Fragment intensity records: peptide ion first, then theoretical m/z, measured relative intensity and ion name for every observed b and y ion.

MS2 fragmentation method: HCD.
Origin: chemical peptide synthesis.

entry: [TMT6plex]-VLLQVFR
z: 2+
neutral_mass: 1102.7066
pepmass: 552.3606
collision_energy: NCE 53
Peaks
175.119; 96% [y(1)] | 322.187; 13% [y(2)] | 329.239; 91% [b(1)] | 421.256; 6% [y(3)] | 442.323; 100% [b(2)] |
549.314; 3% [y(4)] | 555.407; 44% [b(3)] | 662.398; 3% [y(5)] | 683.465; 16% [b(4)] | 775.482; 4% [y(6)]

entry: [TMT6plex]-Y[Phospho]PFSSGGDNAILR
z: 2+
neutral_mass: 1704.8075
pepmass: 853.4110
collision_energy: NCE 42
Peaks
175.119; 100% [y(1)] | 288.203; 18% [y(2)] | 401.287; 8% [y(3)] | 472.324; 13% [y(4)] | 473.200; 87% [b(1)] |
570.253; 8% [b(2)] | 586.367; 86% [y(5)] | 701.394; 5% [y(6)] | 717.321; 20% [b(3)] | 758.416; 4% [y(7)] |
804.353; 7% [b(4)] | 815.437; 9% [y(8)] | 902.469; 13% [y(9)] | 989.501; 15% [y(10)] | 1005.428; 3% [b(7)] |
1120.455; 12% [b(8)] | 1136.569; 6% [y(11)] | 1233.622; 38% [y(12)] | 1305.535; 5% [b(10)] | 1531.703; 3% [b(12)]

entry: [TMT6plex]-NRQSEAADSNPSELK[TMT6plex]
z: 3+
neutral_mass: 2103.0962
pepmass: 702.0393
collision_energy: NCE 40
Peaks
250.661; 3% [b(2)^2] | 314.690; 2% [b(3)^2] | 344.213; 5% [b(1)] | 358.206; 3% [b(4)^2] | 376.276; 52% [y(1)] |
401.747; 8% [y(5)^2] | 422.727; 21% [b(5)^2] | 458.246; 11% [b(6)^2] | 489.360; 46% [y(2)] | 493.764; 12% [b(7)^2] |
500.314; 5% [b(2)] | 502.285; 7% [y(7)^2] | 551.278; 100% [b(8)^2] | 594.794; 18% [b(9)^2] | 618.402; 32% [y(3)] |
651.815; 36% [b(10)^2] | 700.342; 4% [b(11)^2] | 705.434; 50% [y(4)] | 743.858; 3% [b(12)^2] | 802.487; 57% [y(5)] |
808.379; 3% [b(13)^2] | 844.447; 9% [b(5)] | 915.485; 5% [b(6)] | 916.530; 5% [y(6)] | 986.522; 6% [b(7)] |
1003.562; 10% [y(7)] | 1101.549; 35% [b(8)] | 1118.589; 3% [y(8)] | 1188.581; 7% [b(9)] | 1260.663; 1% [y(10)] |
1302.624; 18% [b(10)] | 1615.751; 1% [b(13)]